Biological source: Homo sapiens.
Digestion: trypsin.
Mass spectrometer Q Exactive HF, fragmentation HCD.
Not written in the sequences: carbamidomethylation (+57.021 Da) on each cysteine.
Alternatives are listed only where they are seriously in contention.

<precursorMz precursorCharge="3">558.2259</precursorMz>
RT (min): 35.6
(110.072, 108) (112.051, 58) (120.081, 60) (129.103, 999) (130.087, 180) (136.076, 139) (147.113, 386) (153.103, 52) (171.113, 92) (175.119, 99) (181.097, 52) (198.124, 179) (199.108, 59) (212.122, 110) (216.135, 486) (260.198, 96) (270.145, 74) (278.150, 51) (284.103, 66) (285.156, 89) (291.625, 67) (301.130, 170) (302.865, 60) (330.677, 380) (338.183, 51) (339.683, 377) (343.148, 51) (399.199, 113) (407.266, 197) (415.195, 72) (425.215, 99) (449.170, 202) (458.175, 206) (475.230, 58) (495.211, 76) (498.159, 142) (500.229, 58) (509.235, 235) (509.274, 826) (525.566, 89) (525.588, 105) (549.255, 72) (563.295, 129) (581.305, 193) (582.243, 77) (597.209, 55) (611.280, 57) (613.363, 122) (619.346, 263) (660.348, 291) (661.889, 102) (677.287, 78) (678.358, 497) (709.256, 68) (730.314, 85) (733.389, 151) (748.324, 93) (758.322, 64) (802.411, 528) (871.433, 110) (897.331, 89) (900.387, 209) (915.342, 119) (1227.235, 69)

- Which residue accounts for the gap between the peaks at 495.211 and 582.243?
  Gap 87.032: serine (S), residue mass 87.032.

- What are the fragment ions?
  y1 175.119
y2 338.183
y3 425.215
y5 581.305
y6 678.358
y6^2 339.683
b2 301.130
b4 495.211
b5 582.243
b5^2 291.625
b8^2 498.159
y5-H2O 563.295
y6-H2O 660.348
y6-H2O^2 330.677
b8-H3PO4 897.331
b8-H3PO4^2 449.170
parent-H3PO4^3 525.566
immonium H 110.072
immonium Y 136.076

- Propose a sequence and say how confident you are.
  * YHGHSMS[+79.9663]DPGVSYR: 0.98

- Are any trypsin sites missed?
  No missed sites.